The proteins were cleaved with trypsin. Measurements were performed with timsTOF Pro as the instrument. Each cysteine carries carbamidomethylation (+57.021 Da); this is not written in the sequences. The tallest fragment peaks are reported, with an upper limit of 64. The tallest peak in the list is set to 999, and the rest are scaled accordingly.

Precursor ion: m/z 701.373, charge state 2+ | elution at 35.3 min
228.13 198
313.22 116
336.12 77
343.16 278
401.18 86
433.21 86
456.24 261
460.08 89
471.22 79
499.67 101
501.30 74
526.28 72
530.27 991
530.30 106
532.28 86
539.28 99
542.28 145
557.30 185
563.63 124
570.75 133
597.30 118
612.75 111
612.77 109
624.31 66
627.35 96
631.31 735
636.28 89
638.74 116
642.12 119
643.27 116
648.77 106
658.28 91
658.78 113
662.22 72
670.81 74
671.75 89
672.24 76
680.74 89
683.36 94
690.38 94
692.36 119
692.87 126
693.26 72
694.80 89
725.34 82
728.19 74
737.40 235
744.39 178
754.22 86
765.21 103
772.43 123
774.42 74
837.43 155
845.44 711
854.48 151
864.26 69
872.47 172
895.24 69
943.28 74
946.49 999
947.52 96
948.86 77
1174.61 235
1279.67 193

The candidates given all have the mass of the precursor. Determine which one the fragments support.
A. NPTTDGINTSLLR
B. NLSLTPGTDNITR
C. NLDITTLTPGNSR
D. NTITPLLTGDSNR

Chosen: C (NLDITTLTPGNSR). Matching b and y ions: 0 for A, 3 for B, 13 for C and 0 for D.

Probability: 99%
Marked peaks: 946.49 -> y9; 530.27 -> y5; 631.31 -> y6; 845.44 -> y8; 343.16 -> b3; 456.24 -> b4; 1174.61 -> y11; 228.13 -> b2; 557.30 -> b5; 744.39 -> y7; 872.47 -> b8; 692.87 -> prec-NH3++; 692.36 -> prec-H2O++; 530.30 -> y10++; 539.28 -> b5-H2O; 433.21 -> y4